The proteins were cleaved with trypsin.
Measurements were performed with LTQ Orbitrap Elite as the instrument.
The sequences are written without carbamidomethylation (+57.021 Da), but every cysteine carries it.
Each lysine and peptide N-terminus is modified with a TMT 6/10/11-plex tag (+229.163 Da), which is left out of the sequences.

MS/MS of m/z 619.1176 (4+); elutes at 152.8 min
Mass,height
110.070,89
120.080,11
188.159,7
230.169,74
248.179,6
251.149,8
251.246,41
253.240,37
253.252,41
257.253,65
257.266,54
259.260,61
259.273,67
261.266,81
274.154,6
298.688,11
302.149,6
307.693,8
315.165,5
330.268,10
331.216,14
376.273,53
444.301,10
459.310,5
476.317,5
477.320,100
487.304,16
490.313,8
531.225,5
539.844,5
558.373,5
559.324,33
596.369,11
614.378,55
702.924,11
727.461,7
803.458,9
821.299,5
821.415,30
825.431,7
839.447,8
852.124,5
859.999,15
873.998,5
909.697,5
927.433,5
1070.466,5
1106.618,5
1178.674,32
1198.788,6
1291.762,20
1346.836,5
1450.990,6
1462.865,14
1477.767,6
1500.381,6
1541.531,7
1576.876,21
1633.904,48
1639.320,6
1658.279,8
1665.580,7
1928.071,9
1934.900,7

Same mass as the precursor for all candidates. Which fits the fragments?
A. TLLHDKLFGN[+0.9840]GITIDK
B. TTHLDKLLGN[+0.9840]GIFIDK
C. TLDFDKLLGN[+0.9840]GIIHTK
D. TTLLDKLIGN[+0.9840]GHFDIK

TLDFDKLLGN[+0.9840]GIIHTK (C).

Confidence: 0.90
Peak assignments: [(110.070, "imm. H"), (120.080, "imm. F"), (230.169, "whole tag"), (251.149, "internal-IH"), (298.688, "y3-H2O^2"), (307.693, "y3^2"), (331.216, "b1"), (376.273, "y1"), (444.301, "b2"), (459.310, "y2-H2O"), (477.320, "y2"), (559.324, "b3"), (596.369, "y3-H2O"), (614.378, "y3"), (702.924, "b8^2"), (727.461, "y4"), (821.415, "b5"), (873.998, "b12^2"), (1178.674, "b6"), (1291.762, "b7"), (1576.876, "b10"), (1633.904, "b11")]